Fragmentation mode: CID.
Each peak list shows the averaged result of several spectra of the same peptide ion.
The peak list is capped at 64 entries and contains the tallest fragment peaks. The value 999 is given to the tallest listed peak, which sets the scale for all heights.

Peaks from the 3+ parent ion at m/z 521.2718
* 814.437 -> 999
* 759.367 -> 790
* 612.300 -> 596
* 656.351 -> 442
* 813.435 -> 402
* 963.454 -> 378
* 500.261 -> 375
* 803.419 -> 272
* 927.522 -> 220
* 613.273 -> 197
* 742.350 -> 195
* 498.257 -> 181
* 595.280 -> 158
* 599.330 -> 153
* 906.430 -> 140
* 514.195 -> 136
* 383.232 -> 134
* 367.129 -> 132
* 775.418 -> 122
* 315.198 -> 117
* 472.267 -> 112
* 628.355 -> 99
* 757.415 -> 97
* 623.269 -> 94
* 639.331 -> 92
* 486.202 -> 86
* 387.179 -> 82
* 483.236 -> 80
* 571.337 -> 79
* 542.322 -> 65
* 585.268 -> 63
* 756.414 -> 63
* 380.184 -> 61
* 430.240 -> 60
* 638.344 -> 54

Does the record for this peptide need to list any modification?
None to report.

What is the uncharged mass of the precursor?
The neutral mass is 1560.794 Da, from (m/z − 1.00728) × 3.

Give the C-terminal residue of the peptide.
Lysine, i.e. K.

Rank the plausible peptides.
1. KEELVGFFNDHVK | 99%

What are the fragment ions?
383.232: y3
498.257: y4
612.300: y5
759.367: y6
380.184: y6²⁺
906.430: y7
963.454: y8
387.179: b3
500.261: b4
599.330: b5
656.351: b6
803.419: b7
595.280: y5-NH3
742.350: y6-NH3
483.236: b4-NH3
638.344: b6-H2O
639.331: b6-NH3
472.267: a4
571.337: a5
628.355: a6
775.418: a7
367.129: int(NDH)
514.195: int(FNDH)

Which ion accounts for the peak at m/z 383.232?
m/z 383.232 = y3; the last 3 residues (HVK), charge 1+.

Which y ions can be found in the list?
y3, y4, y5, y6, y7 and y8.